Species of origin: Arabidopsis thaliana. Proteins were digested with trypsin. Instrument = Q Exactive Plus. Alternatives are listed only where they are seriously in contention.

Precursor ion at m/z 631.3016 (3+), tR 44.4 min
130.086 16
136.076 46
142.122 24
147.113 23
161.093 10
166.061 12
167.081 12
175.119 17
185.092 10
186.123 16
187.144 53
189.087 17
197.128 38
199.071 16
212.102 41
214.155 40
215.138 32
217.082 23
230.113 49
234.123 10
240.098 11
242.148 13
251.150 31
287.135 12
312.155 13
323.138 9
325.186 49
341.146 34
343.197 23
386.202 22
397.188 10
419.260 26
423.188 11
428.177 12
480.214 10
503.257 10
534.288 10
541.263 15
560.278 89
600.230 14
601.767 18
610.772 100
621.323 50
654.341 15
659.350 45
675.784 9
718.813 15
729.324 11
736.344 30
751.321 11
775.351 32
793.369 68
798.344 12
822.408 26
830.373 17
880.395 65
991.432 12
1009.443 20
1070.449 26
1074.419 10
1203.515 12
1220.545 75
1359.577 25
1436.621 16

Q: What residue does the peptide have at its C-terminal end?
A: K, that is, lysine.

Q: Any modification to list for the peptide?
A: Yes. Present: deamidation on N12.

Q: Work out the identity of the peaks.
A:
y1 +K	147.113
y4 +SGK	419.260
y5 +D	534.288
y6 +S	621.323
y7 +N(deam)	736.344
y8 +G	793.369
y8^2	397.188
y9 +S	880.395
y10 +E	1009.443
y12 +PN	1220.545
y12^2	610.772
y14 +SE	1436.621
y14^2	718.813
y15^2 +I	775.351
b2 +IT	215.138
b3 +Q	343.197
y1-17	130.086
y10-18	991.432
y12-17	1203.515
y12-18^2	601.767
y16-18^2	830.373
b2-18	197.128
b3-18	325.186
b6-18	654.341
a2	187.144
internal-GK	186.123
internal-SE-28	189.087
internal-SE-18	199.071
internal-PN	212.102
internal-QI-28	214.155
internal-SE	217.082
internal-TQ	230.113
internal-QI	242.148
internal-EPN	341.146
internal-SEPN	428.177
internal-PNESGN(deam)	600.230

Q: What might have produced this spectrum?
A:
  ITQISEPNESGN(deam)SDSGKK 0.99